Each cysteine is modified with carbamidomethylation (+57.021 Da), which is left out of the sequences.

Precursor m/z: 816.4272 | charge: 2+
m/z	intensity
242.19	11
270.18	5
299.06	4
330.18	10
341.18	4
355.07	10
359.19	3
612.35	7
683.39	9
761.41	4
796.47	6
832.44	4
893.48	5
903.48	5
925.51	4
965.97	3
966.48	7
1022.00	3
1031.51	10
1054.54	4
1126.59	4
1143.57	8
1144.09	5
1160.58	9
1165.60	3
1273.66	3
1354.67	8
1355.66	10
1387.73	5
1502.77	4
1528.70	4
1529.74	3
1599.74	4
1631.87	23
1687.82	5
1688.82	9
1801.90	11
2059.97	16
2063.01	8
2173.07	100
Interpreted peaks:
761.41	y7+
832.44	y8+ +A
903.48	y9+ +A
1160.58	y11+ +QE
1273.66	y12+ +I
359.19	b4+
1143.57	y11-NH3+
341.18	b4-H2O+
First choice: LSSAIQEAASEVIEGK (very likely, 90%)
Calculated mass: 1630.8414 Da
Precursor mass error: -0.9 ppm
Share of listed intensity explained: 11%
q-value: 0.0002
Organism: Candida albicans

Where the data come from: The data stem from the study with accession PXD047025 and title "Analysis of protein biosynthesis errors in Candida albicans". Species: Candida albicans. Sample conditions: strain: T0; genotype: wild type; material: cells; medium: YPD; time: exponential phase (OD 1.0-1.5). The protease here was trypsin. Data acquired on Q Exactive.